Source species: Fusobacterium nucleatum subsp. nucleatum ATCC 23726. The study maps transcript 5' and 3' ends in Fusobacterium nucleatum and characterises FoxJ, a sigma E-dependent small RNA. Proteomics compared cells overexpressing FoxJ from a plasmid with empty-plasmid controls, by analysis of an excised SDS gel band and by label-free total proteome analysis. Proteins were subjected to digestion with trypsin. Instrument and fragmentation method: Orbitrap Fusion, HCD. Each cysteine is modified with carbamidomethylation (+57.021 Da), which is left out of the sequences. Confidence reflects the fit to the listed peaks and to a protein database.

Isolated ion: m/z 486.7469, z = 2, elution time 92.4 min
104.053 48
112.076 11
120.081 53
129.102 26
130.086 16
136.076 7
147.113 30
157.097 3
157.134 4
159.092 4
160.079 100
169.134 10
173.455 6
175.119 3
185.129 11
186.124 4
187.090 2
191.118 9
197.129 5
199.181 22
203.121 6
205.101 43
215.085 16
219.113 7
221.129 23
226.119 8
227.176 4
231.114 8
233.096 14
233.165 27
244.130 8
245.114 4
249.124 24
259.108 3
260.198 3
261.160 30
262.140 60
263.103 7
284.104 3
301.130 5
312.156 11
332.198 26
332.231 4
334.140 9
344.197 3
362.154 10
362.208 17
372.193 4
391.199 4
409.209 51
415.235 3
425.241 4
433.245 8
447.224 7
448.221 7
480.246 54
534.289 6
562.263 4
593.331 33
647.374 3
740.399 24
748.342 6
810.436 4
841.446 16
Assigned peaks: [(104.05, "M immonium"), (120.08, "F immonium"), (129.10, "y1-H2O"), (130.09, "y1-NH3"), (147.11, "y1"), (157.13, "int LA-CO"), (185.13, "int LA"), (191.12, "int AF-CO"), (205.10, "a2"), (215.09, "b2-H2O"), (219.11, "int AF"), (221.13, "int TF-CO"), (231.11, "int TF-H2O"), (233.10, "b2"), (233.17, "int FL-CO"), (244.13, "y2-H2O"), (245.11, "y2-NH3"), (249.12, "int TF"), (261.16, "int FL"), (262.14, "y2"), (263.10, "int FD"), (332.20, "int FLA"), (334.14, "int AFD"), (344.20, "int TFL-H2O"), (362.15, "b3-H2O"), (362.21, "int TFL"), (391.20, "y3-H2O"), (409.21, "y3"), (433.25, "int TFLA"), (447.22, "int LAFD"), (480.25, "y4"), (593.33, "y5"), (740.40, "y6"), (841.45, "y7")]
Putative IDs:
#1 MTFLAFDK | 99%
Share of listed intensity explained: 73%; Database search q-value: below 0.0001; Precursor neutral mass: 971.479 Da